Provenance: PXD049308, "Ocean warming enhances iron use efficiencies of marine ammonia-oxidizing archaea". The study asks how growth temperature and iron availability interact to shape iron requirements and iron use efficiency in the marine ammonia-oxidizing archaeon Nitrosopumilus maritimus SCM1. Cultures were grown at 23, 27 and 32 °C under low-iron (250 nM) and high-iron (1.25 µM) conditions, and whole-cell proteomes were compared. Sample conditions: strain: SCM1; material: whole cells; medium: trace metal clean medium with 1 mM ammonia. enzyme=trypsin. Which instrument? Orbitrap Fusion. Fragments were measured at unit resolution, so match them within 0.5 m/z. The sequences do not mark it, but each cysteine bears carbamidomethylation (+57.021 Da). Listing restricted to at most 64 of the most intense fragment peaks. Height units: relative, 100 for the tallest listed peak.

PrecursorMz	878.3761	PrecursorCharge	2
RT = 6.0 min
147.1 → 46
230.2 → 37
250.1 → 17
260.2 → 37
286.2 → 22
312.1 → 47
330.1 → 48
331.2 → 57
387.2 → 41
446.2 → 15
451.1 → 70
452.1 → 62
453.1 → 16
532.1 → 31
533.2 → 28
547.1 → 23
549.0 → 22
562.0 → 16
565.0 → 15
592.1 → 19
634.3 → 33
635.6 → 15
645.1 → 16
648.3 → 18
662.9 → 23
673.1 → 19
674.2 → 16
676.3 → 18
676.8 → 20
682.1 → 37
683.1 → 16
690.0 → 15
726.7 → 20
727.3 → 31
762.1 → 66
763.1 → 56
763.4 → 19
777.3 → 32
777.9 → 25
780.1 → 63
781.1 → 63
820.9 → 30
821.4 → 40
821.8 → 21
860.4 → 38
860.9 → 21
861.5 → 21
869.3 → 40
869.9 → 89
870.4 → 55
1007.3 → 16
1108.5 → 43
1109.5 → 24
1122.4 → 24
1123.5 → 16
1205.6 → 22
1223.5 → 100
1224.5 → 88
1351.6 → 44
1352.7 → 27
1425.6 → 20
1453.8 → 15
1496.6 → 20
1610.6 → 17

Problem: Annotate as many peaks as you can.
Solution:
y1 +K	147.1
y2 +L	260.2
y3 +A	331.2
y4 +D	446.2
y6 +TS	634.3
y10	1108.5
y11 +D	1223.5
y12 +K	1351.6
y12++	676.3
y13++ +T	727.3
y14++ +T	777.3
y15++ +S	820.9
b6	648.3
b7 +D	763.4
b9 +DE	1007.3
b10 +D	1122.4
b13 +TSD	1425.6
b14 +A	1496.6
b3-H2O	286.2
b4-H2O	387.2
y11-H2O or b11-H2O	1205.6
p-H2O++	869.9
y10 isotope	1109.5
b10 isotope	1123.5
y11 isotope	1224.5
y12 isotope	1352.7

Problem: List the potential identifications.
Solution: DSTTKDDDEDTSDALK, secure, 99%

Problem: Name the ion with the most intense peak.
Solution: m/z: 1223.5 | Ion: y11 | Description: the last 11 residues (DDDEDTSDALK), charge 1+